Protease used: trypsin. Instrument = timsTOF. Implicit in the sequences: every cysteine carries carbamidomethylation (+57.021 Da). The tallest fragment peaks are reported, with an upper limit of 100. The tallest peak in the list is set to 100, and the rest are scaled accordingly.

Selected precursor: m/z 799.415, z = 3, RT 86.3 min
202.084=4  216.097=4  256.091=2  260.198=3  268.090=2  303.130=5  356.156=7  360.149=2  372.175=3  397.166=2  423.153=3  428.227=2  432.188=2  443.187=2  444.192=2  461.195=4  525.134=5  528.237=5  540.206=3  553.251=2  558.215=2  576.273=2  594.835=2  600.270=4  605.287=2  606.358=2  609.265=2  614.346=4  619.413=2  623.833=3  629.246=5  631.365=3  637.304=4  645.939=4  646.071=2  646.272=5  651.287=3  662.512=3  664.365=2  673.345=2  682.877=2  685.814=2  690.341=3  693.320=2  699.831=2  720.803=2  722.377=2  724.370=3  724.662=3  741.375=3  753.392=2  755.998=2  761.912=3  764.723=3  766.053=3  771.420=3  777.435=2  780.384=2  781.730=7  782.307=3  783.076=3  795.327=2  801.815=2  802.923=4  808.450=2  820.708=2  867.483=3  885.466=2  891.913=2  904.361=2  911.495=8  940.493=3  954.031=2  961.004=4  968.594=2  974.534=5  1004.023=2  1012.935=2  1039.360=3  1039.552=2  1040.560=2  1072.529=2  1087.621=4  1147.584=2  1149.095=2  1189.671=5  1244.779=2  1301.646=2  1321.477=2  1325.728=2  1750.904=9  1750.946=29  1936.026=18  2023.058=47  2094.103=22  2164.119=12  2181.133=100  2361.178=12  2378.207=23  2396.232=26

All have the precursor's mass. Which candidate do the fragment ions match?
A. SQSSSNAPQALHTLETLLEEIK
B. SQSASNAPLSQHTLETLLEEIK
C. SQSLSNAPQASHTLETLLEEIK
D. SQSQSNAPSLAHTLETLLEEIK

SQSASNAPLSQHTLETLLEEIK, listed as B. Matched b and y ions stand at 11 for A, 16 for B, 10 for C and 10 for D.

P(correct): 99%
Peak identities:
| m/z | ion |
|---|---|
| 260.198 | y2 +IK |
| 631.365 | y5 +LEE |
| 974.534 | y8 +ETL |
| 1087.621 | y9 +L |
| 594.835 | y10++ +T |
| 1325.728 | y11 +H |
| 1750.946 | y15 |
| 911.495 | y16++ +A |
| 1936.026 | y17 +N |
| 2023.058 | y18 +S |
| 2094.103 | y19 +A |
| 2181.133 | y20 +S |
| 216.097 | b2 +SQ |
| 303.130 | b3 +S |
| 461.195 | b5 +AS |
| 646.272 | b7 +NA |
| 614.346 | y5-NH3 |
| 761.912 | y13-H2O++ |
| 2164.119 | y20-NH3 |
| 356.156 | b4-H2O |
| 443.187 | b5-H2O |
| 558.215 | b6-NH3 |
| 629.246 | b7-NH3 |
| 2396.232 | precursor |
| 360.149 | SASN internal |
| 372.175 | LEE internal |